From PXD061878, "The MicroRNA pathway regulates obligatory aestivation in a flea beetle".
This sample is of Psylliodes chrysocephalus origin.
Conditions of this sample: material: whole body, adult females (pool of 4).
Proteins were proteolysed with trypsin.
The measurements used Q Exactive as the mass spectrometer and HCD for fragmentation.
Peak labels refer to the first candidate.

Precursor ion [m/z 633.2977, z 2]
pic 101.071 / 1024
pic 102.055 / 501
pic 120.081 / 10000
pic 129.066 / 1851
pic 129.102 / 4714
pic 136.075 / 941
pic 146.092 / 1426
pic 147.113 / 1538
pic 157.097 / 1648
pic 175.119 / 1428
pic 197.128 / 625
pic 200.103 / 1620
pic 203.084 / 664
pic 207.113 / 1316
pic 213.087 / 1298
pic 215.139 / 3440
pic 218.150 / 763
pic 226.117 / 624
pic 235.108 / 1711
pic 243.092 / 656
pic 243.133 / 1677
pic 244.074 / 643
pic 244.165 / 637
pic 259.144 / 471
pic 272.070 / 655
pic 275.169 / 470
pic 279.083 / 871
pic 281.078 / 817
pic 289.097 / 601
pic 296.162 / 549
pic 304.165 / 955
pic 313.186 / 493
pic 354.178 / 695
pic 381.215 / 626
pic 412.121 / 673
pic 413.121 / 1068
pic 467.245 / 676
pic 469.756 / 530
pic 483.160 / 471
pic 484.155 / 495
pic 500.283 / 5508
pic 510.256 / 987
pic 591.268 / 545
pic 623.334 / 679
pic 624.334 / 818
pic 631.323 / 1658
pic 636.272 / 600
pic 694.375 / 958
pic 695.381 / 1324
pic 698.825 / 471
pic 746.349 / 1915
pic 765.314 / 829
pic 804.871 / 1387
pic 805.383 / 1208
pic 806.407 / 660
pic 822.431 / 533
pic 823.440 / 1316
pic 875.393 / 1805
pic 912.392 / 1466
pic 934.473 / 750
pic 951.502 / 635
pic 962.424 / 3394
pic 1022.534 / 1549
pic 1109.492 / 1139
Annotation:
  120.081 imm F
  500.283 y5
  129.102 a2
  962.424 y9
  746.349 y7
  129.066 GA internal
  875.393 y8
  235.108 FS internal
  631.323 y6
  157.097 b2
  200.103 AQ internal
  147.113 y1
  207.113 FS-CO internal
  1109.492 y10
  101.071 imm Q
  304.165 b3
  354.178 PGAQ internal
  226.117 PGA internal
  102.055 imm E
  275.169 y2
Sequence: GVFSEDMPGAQK
ID confidence: high
Elemental formula: C54H84N14O19S
Calculated mass: 1264.5758 Da
Mass error: +4.0 ppm
Share of listed intensity explained: 52%
Backbone bonds with an ion: 8 of 11
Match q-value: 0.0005
Source protein: Pentatricopeptide repeat-containing protein (PSYICH_LOCUS3143, A0A9P0CMI8)
Protein's organism: Psylliodes chrysocephalus
Precursor neutral mass: 1264.581 Da